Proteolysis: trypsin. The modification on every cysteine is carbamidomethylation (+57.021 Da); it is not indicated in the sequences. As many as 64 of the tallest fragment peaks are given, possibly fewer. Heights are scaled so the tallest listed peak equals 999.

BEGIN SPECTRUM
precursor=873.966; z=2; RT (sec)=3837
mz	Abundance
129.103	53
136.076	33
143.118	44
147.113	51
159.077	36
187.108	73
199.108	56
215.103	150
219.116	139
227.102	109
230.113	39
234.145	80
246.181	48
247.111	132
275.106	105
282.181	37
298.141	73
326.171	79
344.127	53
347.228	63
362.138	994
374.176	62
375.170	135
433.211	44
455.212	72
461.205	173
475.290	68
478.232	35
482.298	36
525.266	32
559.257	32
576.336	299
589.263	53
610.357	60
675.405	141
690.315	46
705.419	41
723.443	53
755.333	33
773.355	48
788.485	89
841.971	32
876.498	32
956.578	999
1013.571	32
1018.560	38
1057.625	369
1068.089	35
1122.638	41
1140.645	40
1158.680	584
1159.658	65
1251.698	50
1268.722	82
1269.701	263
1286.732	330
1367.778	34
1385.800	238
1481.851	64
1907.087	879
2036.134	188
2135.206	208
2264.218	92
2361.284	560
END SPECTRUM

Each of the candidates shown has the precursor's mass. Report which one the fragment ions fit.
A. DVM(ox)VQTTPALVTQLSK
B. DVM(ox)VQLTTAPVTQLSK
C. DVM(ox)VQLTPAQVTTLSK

Choose A, DVM(ox)VQTTPALVTQLSK.

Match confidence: near certain
Annotated peaks:
129.103  y1-H2O
147.113  y1
187.108  a2
199.108  internal TP
215.103  b2
219.116  internal VM(ox)-CO
230.113  internal QT
234.145  y2
247.111  internal VM(ox)
282.181  internal PAL
298.141  b3-CH4SO
344.127  b3-H2O
347.228  y3
362.138  b3
375.170  internal M(ox)VQ
433.211  a4
461.205  b4
475.290  y4
482.298  internal PALVT
525.266  b5-CH4SO
576.336  y5
589.263  b5
610.357  internal PALVTQ
675.405  y6
690.315  b6
773.355  b7-H2O
788.485  y7
841.971  parent-CH4SO 2+
956.578  y9
1057.625  y10
1158.680  y11
1268.722  y12-H2O
1269.701  y12-NH3
1286.732  y12
1367.778  y13-H2O
1385.800  y13
Probable co-eluting peptide: SAVPEVEPAGSLPPRPVPVPQELPR (3+), giving b2 159.077, y13 1481.851, y18 1907.087, y19 2036.134, y20 2135.206, y22 2361.284